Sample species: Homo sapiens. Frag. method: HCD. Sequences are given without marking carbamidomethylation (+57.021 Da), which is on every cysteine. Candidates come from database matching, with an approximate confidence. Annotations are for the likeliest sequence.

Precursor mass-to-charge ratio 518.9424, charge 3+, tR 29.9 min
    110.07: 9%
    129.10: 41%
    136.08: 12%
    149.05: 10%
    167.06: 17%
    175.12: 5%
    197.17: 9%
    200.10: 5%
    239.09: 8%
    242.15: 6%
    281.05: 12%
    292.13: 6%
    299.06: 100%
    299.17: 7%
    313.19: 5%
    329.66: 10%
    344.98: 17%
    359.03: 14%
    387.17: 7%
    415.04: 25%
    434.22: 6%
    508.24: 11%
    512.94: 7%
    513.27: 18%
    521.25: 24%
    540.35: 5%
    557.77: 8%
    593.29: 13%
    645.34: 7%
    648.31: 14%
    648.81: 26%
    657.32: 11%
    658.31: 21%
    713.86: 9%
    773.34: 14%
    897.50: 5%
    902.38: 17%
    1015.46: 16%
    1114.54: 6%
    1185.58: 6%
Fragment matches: 175.12: y1 +R, 434.22: y3 +QM, 521.25: y4 +S, 658.31: y5 +H, 329.66: y5++, 773.34: y6 +D, 387.17: y6++, 902.38: y7 +E, 1015.46: y8 +L, 508.24: y8++, 1114.54: y9 +V, 557.77: y9++, 593.29: y10++ +A, 657.32: y11++ +Q, 713.86: y12++ +I, 540.35: b5, 897.50: b8 +LED, 648.31: y11-H2O++, 648.81: y11-NH3++, 512.94: parent-H2O+++, 513.27: parent-NH3+++, 200.10: internal QA, 242.15: internal IQ, 299.17: internal QAV, 313.19: internal IQA, 110.07: immonium H
Assignment: KIQAVLEDHSQMR, probability 99%
Chemical formula: C65H111N21O21S
Explained intensity: 50%
Backbone bonds with an ion: 11 of 12
Precursor neutral mass: 1553.805 Da